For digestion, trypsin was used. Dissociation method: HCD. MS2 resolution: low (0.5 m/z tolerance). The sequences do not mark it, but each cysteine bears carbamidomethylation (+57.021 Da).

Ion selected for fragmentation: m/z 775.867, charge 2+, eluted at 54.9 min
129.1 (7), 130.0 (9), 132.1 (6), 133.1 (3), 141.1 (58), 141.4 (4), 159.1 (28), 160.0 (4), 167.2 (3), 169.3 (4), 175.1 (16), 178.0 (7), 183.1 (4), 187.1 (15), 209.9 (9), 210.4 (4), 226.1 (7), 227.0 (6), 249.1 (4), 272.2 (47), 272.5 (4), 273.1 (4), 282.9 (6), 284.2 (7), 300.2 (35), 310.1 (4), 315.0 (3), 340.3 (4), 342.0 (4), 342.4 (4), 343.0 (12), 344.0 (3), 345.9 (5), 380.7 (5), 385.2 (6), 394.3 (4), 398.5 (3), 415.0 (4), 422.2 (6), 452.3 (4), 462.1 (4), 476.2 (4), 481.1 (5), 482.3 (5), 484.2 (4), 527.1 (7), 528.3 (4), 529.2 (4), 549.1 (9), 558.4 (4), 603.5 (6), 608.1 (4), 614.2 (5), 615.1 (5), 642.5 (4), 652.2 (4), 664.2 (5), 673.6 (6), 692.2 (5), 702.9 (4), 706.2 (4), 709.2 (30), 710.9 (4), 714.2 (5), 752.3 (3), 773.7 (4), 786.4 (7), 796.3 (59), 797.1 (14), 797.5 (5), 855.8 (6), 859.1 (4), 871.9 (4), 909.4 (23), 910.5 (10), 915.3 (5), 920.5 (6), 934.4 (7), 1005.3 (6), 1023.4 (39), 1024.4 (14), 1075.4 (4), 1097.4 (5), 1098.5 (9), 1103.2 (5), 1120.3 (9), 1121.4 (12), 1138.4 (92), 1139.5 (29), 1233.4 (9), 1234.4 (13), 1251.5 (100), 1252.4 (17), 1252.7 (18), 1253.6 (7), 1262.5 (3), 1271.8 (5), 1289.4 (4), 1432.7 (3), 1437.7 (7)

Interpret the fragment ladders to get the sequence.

The precursor has m/z 775.867 and charge 2+, which gives a neutral mass of 1549.719 Da.

Reading from the C-terminal end, the y series starts at water plus a proton (19.018):
y1 175.1: +156.1 = R
y(n) 462.1: +287.0 = a gap that fits M + R, or T + W (order open)
y(n) 549.1: +87.0 = S
y(n) 709.2: +160.1 = C(+57.02)
y(n) 796.3: +87.1 = S
y(n) 909.4: +113.1 = L/I
y(n) 1023.4: +114.0 = N
y(n) 1138.4: +115.0 = D
y(n) 1251.5: +113.1 = L/I
y(n) 1437.7: +186.2 = W
Step from the final y ion to the whole peptide (MH+): 113.0 = L/I

b series | from N-terminus | start H+ (1.007):
b2 300.2: +299.2 = a gap that fits L/I + W (order open)
b4 528.3: +228.1 = a gap that fits D + L/I, or E + V, or M + P, or N + N (order open)

From these steps alone: LWLDNLSCS<287.0>R. L = Leu or Ile.

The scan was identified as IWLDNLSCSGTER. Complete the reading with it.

GTE weighs 287.112, for the gap of 287.0.
Its calculated mass is 1549.719 Da, and the precursor gives 1549.719.

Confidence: 0.99
Identified fragments: imm. W = 159.1, y1 = 175.1, a2 = 272.2, b2 = 300.2, a3 = 385.2, y4 = 462.1, b4 = 528.3, y5 = 549.1, a5 = 614.2, y6-NH3 = 692.2, y6 = 709.2, y7 = 796.3, y7 isotope = 797.1, y8 = 909.4, y8 isotope = 910.5, y9 = 1023.4, y9 isotope = 1024.4, y10-NH3 = 1121.4, y10 = 1138.4, y10 isotope = 1139.5, y11-NH3 = 1234.4, y11 = 1251.5, y11 isotope = 1252.4, y12 = 1437.7